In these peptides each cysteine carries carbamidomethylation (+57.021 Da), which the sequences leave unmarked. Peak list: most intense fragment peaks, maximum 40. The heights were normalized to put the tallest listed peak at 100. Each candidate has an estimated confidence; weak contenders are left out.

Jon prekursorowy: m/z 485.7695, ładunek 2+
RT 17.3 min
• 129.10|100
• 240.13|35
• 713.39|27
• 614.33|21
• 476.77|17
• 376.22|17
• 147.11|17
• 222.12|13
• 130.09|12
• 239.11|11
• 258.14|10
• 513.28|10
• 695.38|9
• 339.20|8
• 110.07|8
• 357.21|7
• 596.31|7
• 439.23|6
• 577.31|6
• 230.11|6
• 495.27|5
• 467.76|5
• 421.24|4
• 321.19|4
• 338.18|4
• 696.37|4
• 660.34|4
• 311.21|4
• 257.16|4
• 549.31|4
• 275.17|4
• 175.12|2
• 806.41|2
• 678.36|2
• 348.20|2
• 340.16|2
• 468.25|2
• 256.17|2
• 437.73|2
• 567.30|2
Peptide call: EKVTHTQK, firm, 99%
Mods: none
Molecular formula: C41H71N13O14
Calculated mass: 969.5243 Da
Bond coverage: 7 of 7
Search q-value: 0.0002
Species: Homo sapiens
Precursor neutral mass: 969.524 Da
Order not fixed by the main ion series: none
Annotation:
m/z 110.07: imm H
m/z 129.10: y1-H2O
m/z 130.09: y1-NH3
m/z 147.11: y1
m/z 230.11: int(TQ)
m/z 239.11: int(TH)
m/z 240.13: b2-H2O
m/z 257.16: y2-H2O
m/z 258.14: b2
m/z 275.17: y2
m/z 338.18: int(VTH)
m/z 339.20: b3-H2O
m/z 340.16: int(THT)
m/z 348.20: y6-H2O²⁺
m/z 357.21: b3
m/z 376.22: y3
m/z 421.24: y7²⁺
m/z 439.23: int(VTHT)
m/z 476.77: precursor-H2O²⁺
m/z 495.27: y4-H2O
m/z 513.28: y4
m/z 577.31: b5-H2O
m/z 596.31: y5-H2O
m/z 614.33: y5
m/z 678.36: b6-H2O
m/z 695.38: y6-H2O
m/z 696.37: b6
m/z 713.39: y6
m/z 806.41: b7-H2O

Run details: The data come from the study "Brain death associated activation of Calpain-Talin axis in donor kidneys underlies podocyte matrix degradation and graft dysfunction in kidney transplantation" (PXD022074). Source species: Homo sapiens. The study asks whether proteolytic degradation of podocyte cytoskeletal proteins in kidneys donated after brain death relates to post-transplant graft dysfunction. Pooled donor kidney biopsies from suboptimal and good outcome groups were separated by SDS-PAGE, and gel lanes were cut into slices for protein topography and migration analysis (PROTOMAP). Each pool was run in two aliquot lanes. Recorded for this sample: run type: fraction series; material: kidney cortex biopsy, pooled; fraction: gel slice 05. Digest: trypsin. Tandem mass spectra were obtained on Q Exactive HF.